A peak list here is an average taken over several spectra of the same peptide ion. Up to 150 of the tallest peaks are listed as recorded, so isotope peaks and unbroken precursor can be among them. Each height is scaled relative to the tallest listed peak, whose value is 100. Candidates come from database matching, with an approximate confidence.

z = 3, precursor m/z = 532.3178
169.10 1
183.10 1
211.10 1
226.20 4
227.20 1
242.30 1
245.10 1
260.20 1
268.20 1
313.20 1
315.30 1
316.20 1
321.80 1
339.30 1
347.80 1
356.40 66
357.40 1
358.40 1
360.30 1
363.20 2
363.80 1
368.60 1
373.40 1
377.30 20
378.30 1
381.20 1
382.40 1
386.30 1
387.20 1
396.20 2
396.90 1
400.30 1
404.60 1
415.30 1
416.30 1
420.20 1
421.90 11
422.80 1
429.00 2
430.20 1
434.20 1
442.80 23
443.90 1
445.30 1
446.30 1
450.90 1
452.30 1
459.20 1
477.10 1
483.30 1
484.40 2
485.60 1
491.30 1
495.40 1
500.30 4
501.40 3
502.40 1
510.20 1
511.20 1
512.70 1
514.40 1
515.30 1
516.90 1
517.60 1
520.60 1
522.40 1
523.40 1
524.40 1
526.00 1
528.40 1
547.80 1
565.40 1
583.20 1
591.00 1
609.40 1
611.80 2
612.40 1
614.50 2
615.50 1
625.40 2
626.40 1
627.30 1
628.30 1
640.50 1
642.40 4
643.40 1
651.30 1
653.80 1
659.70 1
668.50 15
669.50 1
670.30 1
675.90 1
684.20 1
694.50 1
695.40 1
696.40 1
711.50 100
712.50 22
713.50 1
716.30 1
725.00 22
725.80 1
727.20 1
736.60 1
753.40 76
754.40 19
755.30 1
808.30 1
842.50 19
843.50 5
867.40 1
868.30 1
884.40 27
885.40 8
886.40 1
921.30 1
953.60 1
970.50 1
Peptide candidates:
* FPAVLPQMPLQLIK (very strong)
Modifications: none | Chemical formula: C77H127N17O17S | Bond coverage: 6 of 13 | Species: Gallus gallus
Assigned peaks: 501.40 [y4], 614.50 [y5], 711.50 [y6], 356.40 [y6(2+)], 842.50 [y7], 421.90 [y7(2+)], 753.40 [b7], 377.30 [b7(2+)], 884.40 [b8], 442.80 [b8(2+)], 611.80 [b11(2+)], 668.50 [b12(2+)], 500.30 [a5], 502.40 [y4 iso1], 615.50 [y5 iso1], 712.50 [y6 iso1], 754.40 [b7 iso1], 843.50 [y7 iso1], 885.40 [b8 iso1]

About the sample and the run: The sample was sourced from Gallus gallus. Peptide fragmentation: CID. MS2 resolution: low (0.5 m/z tolerance).